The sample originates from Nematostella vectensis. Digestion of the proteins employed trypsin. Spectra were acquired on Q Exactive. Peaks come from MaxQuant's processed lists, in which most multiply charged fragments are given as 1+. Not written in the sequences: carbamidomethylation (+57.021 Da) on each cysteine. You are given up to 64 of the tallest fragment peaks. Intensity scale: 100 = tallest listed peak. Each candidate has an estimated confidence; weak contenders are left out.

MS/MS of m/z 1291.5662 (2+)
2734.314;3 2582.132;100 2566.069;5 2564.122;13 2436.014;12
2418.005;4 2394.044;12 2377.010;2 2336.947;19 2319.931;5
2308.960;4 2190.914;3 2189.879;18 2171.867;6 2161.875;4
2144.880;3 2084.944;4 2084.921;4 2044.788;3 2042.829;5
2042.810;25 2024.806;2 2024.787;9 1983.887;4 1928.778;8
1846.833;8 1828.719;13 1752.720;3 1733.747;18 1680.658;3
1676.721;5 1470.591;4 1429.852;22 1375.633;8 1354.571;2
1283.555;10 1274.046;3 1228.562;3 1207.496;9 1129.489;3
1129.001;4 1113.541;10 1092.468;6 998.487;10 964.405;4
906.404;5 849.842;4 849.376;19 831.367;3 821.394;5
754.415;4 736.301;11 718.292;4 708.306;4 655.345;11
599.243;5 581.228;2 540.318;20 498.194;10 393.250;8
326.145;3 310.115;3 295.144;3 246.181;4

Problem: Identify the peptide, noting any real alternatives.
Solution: STHGDTHLGGEDFDNNMVDFFVK (prob. 99%)

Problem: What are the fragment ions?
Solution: 2582.132 (parent), 2042.810 (b19), 540.318 (y4), 849.376 (b8), 2336.947 (b21), 1733.747 (y15), 2189.879 (b20), 1828.719 (b17), 2394.044 (y21), 2436.014 (b22), 655.345 (y5), 736.301 (b7), 498.194 (b5), 1113.541 (y9), 1207.496 (b12), 393.250 (y3), 1846.833 (y16), 1375.633 (y11), 2171.867 (b20-H2O), 1092.468 (b11), 821.394 (a8), 2319.931 (b21-NH3), 599.243 (b6), 906.404 (b9), 1676.721 (y14), 1129.001 (y20²⁺), 2308.960 (a21), 2084.944 (y18), 708.306 (a7), 246.181 (y2), 718.292 (b7-H2O), 1983.887 (y17), 2418.005 (b22-H2O), 754.415 (y6), 964.405 (b18²⁺), 2161.875 (a20), 831.367 (b8-H2O), 326.145 (b3), 1228.562 (y10), 310.115 (internal HGD), 295.144 (internal FF), 1680.658 (b16-NH3), 581.228 (b6-H2O), 1354.571 (b13), 2377.010 (y21-NH3), 2024.806 (b19-H2O)

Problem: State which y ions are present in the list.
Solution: y2, y3, y4, y5, y6, y9, y10, y11, y14, y15, y16, y17, y18, y20 and y21.

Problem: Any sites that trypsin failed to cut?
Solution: No missed sites.

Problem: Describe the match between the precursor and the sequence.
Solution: The computed m/z is 1291.5663; the error is therefore 0.0 ppm.